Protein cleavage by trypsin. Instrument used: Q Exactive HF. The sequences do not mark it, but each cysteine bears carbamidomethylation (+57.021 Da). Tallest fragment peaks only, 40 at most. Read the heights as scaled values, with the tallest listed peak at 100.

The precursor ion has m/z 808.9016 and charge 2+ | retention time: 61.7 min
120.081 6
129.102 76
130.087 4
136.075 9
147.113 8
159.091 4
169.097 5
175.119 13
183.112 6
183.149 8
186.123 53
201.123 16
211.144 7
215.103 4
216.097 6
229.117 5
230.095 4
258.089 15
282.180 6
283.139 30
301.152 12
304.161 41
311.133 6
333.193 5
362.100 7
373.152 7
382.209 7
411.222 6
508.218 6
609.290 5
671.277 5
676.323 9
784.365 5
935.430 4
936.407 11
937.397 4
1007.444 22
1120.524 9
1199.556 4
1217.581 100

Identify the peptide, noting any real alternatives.
* VDGKPLAEMGLSDER, 0.99

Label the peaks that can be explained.
y1 at 175.12, internal LS-H2O at 183.11, internal PL-CO at 183.15, internal GK at 186.12, internal LS at 201.12, internal PL at 211.14, b2 at 215.10, internal PLA at 282.18, internal DGK at 301.15, y2 at 304.16, b4-H2O at 382.21, internal PLAE at 411.22, y11(2+) at 609.29, y6 at 676.32, y8 at 936.41, y9 at 1007.44, y10 at 1120.52, y11-H2O at 1199.56, y11 at 1217.58

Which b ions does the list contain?
b2.

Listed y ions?
y1, y2, y6, y8, y9, y10 and y11.